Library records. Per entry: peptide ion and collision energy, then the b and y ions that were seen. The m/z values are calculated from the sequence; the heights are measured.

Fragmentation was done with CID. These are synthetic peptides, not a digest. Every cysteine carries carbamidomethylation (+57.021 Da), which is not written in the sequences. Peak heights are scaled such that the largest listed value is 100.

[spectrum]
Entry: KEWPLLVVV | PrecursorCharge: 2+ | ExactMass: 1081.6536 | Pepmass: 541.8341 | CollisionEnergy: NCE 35
Peak m/z	Intensity %	Annotation
483.29	100.0	b8 2+
866.51	46.0	b7
433.76	22.0	b7 2+
217.15	15.0	y2
767.45	14.0	b6
965.58	11.0	b8
444.22	9.0	b3
639.44	7.0	y6
316.22	5.0	y3
429.31	2.0	y4
654.36	2.0	b5
825.52	1.0	y7

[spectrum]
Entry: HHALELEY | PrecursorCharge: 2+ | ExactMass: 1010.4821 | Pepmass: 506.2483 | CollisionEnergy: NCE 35
Peak m/z	Intensity %	Annotation
415.71	100.0	b7 2+
830.42	51.0	b7
701.37	29.0	b6
182.08	19.0	y1
588.29	16.0	b5
351.19	12.0	b6 2+
459.25	7.0	b4
311.12	5.0	y2
424.21	5.0	y3
275.13	3.0	b2
294.65	3.0	b5 2+
553.25	3.0	y4
346.16	1.0	b3

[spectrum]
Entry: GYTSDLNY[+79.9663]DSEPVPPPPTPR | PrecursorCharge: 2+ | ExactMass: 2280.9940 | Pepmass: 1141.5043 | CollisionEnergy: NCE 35
Peak m/z	Intensity %	Annotation
761.43	100.0	y7
1521.58	44.0	b13
957.55	19.0	y9
1325.46	10.0	b11
1288.65	7.0	y12
664.38	6.0	y6
1109.38	5.0	b9
1173.63	5.0	y11
567.32	4.0	y5
1645.73	4.0	y14
994.36	3.0	b8
1086.59	3.0	y10
1531.68	3.0	y13
980.94	2.0	y17 2+
1031.46	2.0	y18 2+
1618.63	2.0	b14
1715.68	2.0	b15
1758.81	1.0	y15

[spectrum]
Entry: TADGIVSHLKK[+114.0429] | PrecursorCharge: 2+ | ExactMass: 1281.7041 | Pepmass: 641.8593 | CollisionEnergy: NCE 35
Peak m/z	Intensity %	Annotation
825.49	100.0	y6
726.43	81.0	y5
498.30	71.0	y8 2+
555.82	64.0	y9 2+
1022.56	41.0	b10
261.16	33.0	y1
389.25	32.0	y2
502.33	27.0	y3
894.47	26.0	b9
458.22	17.0	b5
413.25	12.0	y6 2+
781.38	12.0	b8
557.29	11.0	b6
1110.63	10.0	y9
345.14	8.0	b4
469.79	7.0	y7 2+
591.34	7.0	y10 2+
938.58	7.0	y7
995.60	7.0	y8
288.12	6.0	b3
511.79	6.0	b10 2+
363.72	3.0	y5 2+
447.74	2.0	b9 2+

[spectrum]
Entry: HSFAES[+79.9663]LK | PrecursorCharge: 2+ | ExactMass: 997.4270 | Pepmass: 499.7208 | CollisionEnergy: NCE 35
Peak m/z	Intensity %	Annotation
774.34	100.0	y6
861.38	84.0	y7
225.10	80.0	b2
260.20	63.0	y2
427.20	40.0	y3
627.27	31.0	y5
572.25	29.0	b5
443.20	25.0	b4
372.17	18.0	b3
852.33	15.0	b7
147.11	13.0	y1
314.14	12.0	y5 2+
370.13	10.0	b6 2+
431.19	6.0	y7 2+
556.24	5.0	y4
426.67	4.0	b7 2+
739.24	4.0	b6